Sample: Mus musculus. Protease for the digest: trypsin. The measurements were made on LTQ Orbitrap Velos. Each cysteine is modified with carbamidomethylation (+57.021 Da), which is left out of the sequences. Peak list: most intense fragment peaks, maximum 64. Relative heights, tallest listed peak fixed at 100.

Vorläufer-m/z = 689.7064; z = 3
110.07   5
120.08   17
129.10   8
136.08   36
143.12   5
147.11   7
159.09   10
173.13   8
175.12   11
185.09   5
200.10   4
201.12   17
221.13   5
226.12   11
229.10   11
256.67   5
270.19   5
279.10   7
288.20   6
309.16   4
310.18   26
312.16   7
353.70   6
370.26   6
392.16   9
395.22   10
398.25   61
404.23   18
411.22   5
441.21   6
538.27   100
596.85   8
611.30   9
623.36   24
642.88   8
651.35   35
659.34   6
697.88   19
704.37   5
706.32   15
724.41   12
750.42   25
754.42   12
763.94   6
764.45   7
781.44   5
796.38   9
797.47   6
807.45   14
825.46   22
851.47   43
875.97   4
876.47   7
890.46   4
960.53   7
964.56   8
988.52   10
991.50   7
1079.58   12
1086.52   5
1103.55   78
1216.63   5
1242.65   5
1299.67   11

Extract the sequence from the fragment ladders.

The precursor's neutral mass is 2066.097 Da, given m/z 689.7064 and charge 3+.

Reading from the C-terminal end, the y series starts at water plus a proton (19.018):
y1 147.11: +128.09 = K
y2 310.18: +163.07 = Y
y3 441.21: +131.03 = M
y4 538.27: +97.06 = P
y5 651.35: +113.08 = L/I
y6 750.42: +99.07 = V
y7 851.47: +101.05 = T
y8 964.56: +113.09 = L/I
y9 1079.58: +115.02 = D
y10 1242.65: +163.07 = Y
The whole peptide (MH+) lies 824.45 above the last y ion, matching a gap of unknown composition

b ions, from the N-terminus, starting at a proton (1.007):
b2 270.19: +269.18 = perhaps L/I + R (order unknown)
b3 398.25: +128.06 = Q
b5 623.36: +225.11 = perhaps P + Q (order unknown)
b6 724.41: +101.05 = T
b7 825.46: +101.05 = T
b8 988.52: +163.06 = Y
b9 1103.55: +115.03 = D
b10 1216.63: +113.08 = L/I

These steps get as far as <gap 269.18>Q<gap 225.11>TTYDLTVLPMYK, leaving the gaps open. Each L may be isoleucine.

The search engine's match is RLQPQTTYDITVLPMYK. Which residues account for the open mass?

- RL: calculated 269.185, observed 269.18
- PQ: calculated 225.111, observed 225.11
The peptide's calculated mass is 2066.087 Da.

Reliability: almost certain
Identified fragments: 129.10 y1-H2O, 136.08 Imm-Y, 147.11 y1, 173.13 int(TV-CO), 201.12 int(TV), 226.12 int(QP), 229.10 int(PM), 270.19 b2, 279.10 int(YD), 310.18 y2, 353.70 b6-H2O++, 370.26 a3, 392.16 int(PMY), 398.25 b3, 404.23 b7-H2O++, 441.21 y3, 538.27 y4, 623.36 b5, 651.35 y5, 659.34 b11++, 724.41 b6, 750.42 y6, 807.45 b7-H2O, 825.46 b7, 851.47 y7, 890.46 y15-H2O++, 960.53 a8, 964.56 y8, 988.52 b8, 1079.58 y9, 1086.52 b9-NH3, 1103.55 b9, 1216.63 b10, 1242.65 y10, 1299.67 b11-H2O